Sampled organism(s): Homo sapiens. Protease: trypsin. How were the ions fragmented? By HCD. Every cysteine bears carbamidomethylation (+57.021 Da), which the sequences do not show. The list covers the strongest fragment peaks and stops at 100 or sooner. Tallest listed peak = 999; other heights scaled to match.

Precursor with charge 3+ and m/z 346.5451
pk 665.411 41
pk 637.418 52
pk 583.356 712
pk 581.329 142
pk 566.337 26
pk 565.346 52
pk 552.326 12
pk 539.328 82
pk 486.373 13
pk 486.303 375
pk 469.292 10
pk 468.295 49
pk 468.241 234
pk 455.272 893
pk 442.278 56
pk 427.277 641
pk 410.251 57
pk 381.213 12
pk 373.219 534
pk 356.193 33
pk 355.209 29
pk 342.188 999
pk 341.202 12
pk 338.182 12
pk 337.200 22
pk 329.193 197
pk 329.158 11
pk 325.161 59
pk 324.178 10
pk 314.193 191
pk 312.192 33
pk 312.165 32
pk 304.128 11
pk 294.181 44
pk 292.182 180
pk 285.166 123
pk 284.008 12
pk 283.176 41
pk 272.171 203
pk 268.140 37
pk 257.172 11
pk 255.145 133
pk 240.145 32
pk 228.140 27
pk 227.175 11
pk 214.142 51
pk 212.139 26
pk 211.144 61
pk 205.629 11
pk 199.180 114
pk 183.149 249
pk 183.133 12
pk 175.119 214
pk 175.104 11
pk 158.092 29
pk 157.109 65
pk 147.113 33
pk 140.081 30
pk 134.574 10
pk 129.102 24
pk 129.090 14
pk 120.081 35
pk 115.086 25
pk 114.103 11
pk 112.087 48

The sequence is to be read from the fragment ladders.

Converting the precursor at m/z 346.5451 (3+) to neutral mass gives 1036.613 Da.

Here is the y series, read from the C-terminus and starting from water plus a proton (19.018):
y1 175.119: +156.101 = R
y2 272.171: +97.052 = P
y3 373.219: +101.048 = T
y4 486.303: +113.084 = L/I
y5 583.356: +97.053 = P
Taking the last y ion from MH+ leaves 454.26 = a gap that this step does not resolve

b series, read from the N-terminus, beginning at a proton (1.007):
b2 285.166: +284.159 = possibly Q + R
b3 342.188: +57.022 = G
b4 455.272: +113.084 = L/I
b5 552.326: +97.054 = P
b6 665.411: +113.085 = L/I
Final b -> MH+ less water: 354.20 = a gap that this step does not resolve

Together the steps give <gap 284.159>GLPLTPR, with each open stretch written as its mass. I and L are not distinguished.

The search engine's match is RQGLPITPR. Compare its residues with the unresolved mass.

284.159 = RQ (calculated 284.160)
The peptide's calculated mass is 1036.614 Da.

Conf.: 0.99
Identified fragments: 112.087 -> immonium R-NH3 | 134.574 -> b2-NH3 2+ | 157.109 -> y1-H2O | 158.092 -> y1-NH3 | 175.119 -> y1 | 183.149 -> internal LP-CO | 211.144 -> internal LP | 228.140 -> b4 2+ | 255.145 -> y2-NH3 | 257.172 -> a2 | 268.140 -> b2-NH3 | 272.171 -> y2 | 283.176 -> y5-H2O 2+ | 285.166 -> b2 | 292.182 -> y5 2+ | 294.181 -> internal PIT-H2O | 312.192 -> internal PIT | 314.193 -> a3 | 324.178 -> b3-H2O | 325.161 -> b3-NH3 | 342.188 -> b3 | 355.209 -> y3-H2O | 356.193 -> y3-NH3 | 373.219 -> y3 | 427.277 -> a4 | 455.272 -> b4 | 468.295 -> y4-H2O | 486.303 -> y4 | 552.326 -> b5 | 565.346 -> y5-H2O | 583.356 -> y5 | 637.418 -> a6 | 665.411 -> b6